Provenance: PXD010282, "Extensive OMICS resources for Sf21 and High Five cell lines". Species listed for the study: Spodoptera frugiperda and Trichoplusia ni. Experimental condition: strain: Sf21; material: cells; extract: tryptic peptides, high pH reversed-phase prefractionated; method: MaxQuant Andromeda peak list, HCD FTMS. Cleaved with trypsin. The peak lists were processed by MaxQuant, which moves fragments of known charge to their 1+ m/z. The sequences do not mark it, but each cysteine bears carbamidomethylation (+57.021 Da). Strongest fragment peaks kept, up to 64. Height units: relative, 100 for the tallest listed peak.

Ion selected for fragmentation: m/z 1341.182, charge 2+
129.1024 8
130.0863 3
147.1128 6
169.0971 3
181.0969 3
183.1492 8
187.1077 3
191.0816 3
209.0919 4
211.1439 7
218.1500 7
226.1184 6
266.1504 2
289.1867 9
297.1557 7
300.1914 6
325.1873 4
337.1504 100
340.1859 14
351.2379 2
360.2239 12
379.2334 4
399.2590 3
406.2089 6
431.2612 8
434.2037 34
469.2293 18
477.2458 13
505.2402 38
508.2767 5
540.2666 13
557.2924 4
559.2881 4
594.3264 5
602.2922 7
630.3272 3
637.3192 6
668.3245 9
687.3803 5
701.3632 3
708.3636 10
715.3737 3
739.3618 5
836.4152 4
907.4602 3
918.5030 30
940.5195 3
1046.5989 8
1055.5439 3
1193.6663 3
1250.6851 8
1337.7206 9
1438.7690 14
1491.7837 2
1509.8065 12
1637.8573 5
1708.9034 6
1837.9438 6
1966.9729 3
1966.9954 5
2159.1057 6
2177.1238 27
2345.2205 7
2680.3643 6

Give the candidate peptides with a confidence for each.
(-17.03)-QPQPAPLEEAQATSGFKPINYAAAAK [near certain, 99%]

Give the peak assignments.
129.1024 -> y1-H2O+; 130.0863 -> y1-NH3+; 147.1128 -> y1+; 169.0971 -> int. PA; 181.0969 -> a2+; 183.1492 -> int. PL-CO; 191.0816 -> b2-H2O+; 209.0919 -> b2+; 211.1439 -> int. PL; 218.1500 -> y2+; 226.1184 -> int. PQ; 266.1504 -> int. PAP; 289.1867 -> y3+; 297.1557 -> int. QPA; 325.1873 -> int. PIN; 337.1504 -> b3+; 340.1859 -> int. PLE; 360.2239 -> y4+; 379.2334 -> int. PAPL; 406.2089 -> a4+; 431.2612 -> y5+; 434.2037 -> b4+; 469.2293 -> int. PLEE; 477.2458 -> a5+; 505.2402 -> b5+; 508.2767 -> int. PAPLE; 540.2666 -> int. PLEEA; 559.2881 -> int. PINYA; 594.3264 -> y6+; 602.2922 -> b6+; 630.3272 -> int. PINYAA; 637.3192 -> int. PAPLEE; 668.3245 -> int. PLEEAQ; 687.3803 -> a7+; 708.3636 -> y7+; 715.3737 -> b7+; 918.5030 -> y9+; 1046.5989 -> y10+; 1193.6663 -> y11+; 1250.6851 -> y12+; 1337.7206 -> y13+; 1438.7690 -> y14+; 1491.7837 -> y15-H2O+; 1509.8065 -> y15+; 1637.8573 -> y16+; 1708.9034 -> y17+; 1837.9438 -> y18+; 1966.9954 -> y19+; 2159.1057 -> y21-H2O+; 2177.1238 -> y21+; 2345.2205 -> y23+

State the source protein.
Uncharacterized protein LOC126911793 (LOC126911793, A0A9R0EZZ2, Spodoptera frugiperda), residues 327 to 352; the same sequence is also encoded elsewhere (other genes: 2).

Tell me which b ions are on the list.
b2, b3, b4, b5, b6 and b7.

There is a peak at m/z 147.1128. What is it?
m/z 147.1128 = y1+; the last residue (K), charge 1+.

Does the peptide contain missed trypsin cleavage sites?
No missed sites.